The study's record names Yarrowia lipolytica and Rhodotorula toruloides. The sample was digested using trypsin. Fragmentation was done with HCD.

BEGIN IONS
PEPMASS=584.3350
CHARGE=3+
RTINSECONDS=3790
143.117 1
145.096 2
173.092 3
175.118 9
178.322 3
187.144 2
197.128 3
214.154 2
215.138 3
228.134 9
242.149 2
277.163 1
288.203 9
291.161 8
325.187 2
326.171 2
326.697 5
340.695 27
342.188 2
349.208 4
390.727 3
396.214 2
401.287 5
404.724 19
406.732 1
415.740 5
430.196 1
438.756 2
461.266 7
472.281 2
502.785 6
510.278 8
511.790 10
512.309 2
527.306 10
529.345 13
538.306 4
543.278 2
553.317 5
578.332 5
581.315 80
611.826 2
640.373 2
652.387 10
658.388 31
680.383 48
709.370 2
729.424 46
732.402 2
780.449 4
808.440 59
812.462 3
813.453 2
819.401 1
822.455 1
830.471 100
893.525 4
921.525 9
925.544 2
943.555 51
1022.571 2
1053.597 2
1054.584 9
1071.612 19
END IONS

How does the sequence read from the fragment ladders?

With m/z 584.3350 and charge 3+, the precursor has a neutral mass of 1749.983 Da.

y ions read from the C-terminal end; the starting point is water plus a proton (19.018):
y1 175.118: +156.100 = R
y2 288.203: +113.085 = L/I
y3 401.287: +113.084 = L/I
y4 529.345: +128.058 = Q
y5 658.388: +129.043 = E
y6 729.424: +71.036 = A
y7 830.471: +101.047 = T
y8 943.555: +113.084 = L/I
y9 1071.612: +128.057 = Q
From the last y ion to the intact peptide (MH+): 679.38 = a gap of unknown composition

The b-ion series, read from the N-terminus, with a start of 1.007 (one proton):
b(n) 342.188: +341.181 = a gap of unknown composition
b(n) 510.278: +168.090 = a gap that may be A + P (this step gives no order)
b(n) 581.315: +71.037 = A
b(n) 680.383: +99.068 = V
b(n) 808.440: +128.057 = Q
b(n) 921.525: +113.085 = L/I
b(n) 1022.571: +101.046 = T

That gives <341.181><168.090>AVQLTAEQLLR; these steps do not settle the rest. Any L could be I.

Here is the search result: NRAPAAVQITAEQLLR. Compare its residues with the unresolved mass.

NRA accounts for the 341.181 gap (calc. 341.181).
PA accounts for the 168.090 gap (calc. 168.090).
The peptide's calculated mass is 1749.985 Da.

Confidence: very high, 99%
Annotation: 175.118 = y1 | 288.203 = y2 | 401.287 = y3 | 529.345 = y4 | 658.388 = y5 | 729.424 = y6 | 830.471 = y7 | 415.740 = y7++ | 943.555 = y8 | 472.281 = y8++ | 1071.612 = y9 | 342.188 = b3 | 510.278 = b5 | 581.315 = b6 | 291.161 = b6++ | 680.383 = b7 | 340.695 = b7++ | 808.440 = b8 | 404.724 = b8++ | 921.525 = b9 | 461.266 = b9++ | 1022.571 = b10 | 511.790 = b10++ | 611.826 = b12++ | 732.402 = b14++ | 640.373 = y5-H2O | 812.462 = y7-H2O | 406.732 = y7-H2O++ | 925.544 = y8-H2O | 1053.597 = y9-H2O | 1054.584 = y9-NH3 | 527.306 = y9-H2O++ | 396.214 = b8-NH3++ | 502.785 = b10-H2O++ | 538.306 = b11-H2O++ | 553.317 = a6 | 652.387 = a7 | 780.449 = a8 | 893.525 = a9 | 578.332 = precursor-H2O+++ | 145.096 = int. TA-CO | 173.092 = int. TA | 187.144 = int. IT-CO | 197.128 = int. IT-H2O | 214.154 = int. QI-CO | 215.138 = int. IT | 228.134 = int. VQ | 242.149 = int. QI | 430.196 = int. TAEQ